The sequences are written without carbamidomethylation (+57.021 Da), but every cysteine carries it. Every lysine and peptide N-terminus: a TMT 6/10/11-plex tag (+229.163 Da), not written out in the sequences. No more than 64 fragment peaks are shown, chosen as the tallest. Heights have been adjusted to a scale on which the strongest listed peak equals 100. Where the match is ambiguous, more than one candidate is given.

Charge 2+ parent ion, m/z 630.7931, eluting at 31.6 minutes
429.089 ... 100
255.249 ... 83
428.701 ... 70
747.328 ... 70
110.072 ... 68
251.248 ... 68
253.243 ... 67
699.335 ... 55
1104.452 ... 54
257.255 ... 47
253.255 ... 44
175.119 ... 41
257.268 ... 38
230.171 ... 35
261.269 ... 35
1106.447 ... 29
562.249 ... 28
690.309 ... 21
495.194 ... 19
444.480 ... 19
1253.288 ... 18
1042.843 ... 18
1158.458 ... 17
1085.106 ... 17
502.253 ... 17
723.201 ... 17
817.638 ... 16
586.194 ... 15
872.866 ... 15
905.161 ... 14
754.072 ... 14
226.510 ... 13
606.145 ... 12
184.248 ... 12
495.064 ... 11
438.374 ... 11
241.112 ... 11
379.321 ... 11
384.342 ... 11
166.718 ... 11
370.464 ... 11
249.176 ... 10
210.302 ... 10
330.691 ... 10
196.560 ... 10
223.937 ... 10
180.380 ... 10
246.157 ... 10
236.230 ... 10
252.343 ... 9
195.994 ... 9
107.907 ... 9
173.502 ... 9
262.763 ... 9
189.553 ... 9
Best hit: CGDQGHMAR
Estimated confidence: firm, 99%
Modifications: only the fixed ones
Theoretical neutral mass: 1259.5702 Da
Species: Cyprinodon variegatus
Precursor neutral mass: 1259.572 Da
Identified fragments: 110.072 is imm H | 175.119 is y1 | 230.171 is whole tag | 246.157 is y2 | 562.249 is b3 | 690.309 is b4 | 699.335 is y6 | 747.328 is b5

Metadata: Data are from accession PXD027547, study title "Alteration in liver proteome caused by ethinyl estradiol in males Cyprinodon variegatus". The biological material was derived from Cyprinodon variegatus. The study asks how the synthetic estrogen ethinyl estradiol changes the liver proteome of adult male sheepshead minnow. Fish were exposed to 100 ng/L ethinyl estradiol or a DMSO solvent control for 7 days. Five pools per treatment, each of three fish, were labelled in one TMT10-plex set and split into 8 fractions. The sample: run type: fraction series; material: liver; sex: male; TMT mix: 5 ethinyl estradiol 100 ng/L pools and 5 solvent control (DMSO) pools; time: 7 days exposure. Peptides were generated by digestion with trypsin. These spectra were measured on LTQ Orbitrap Elite.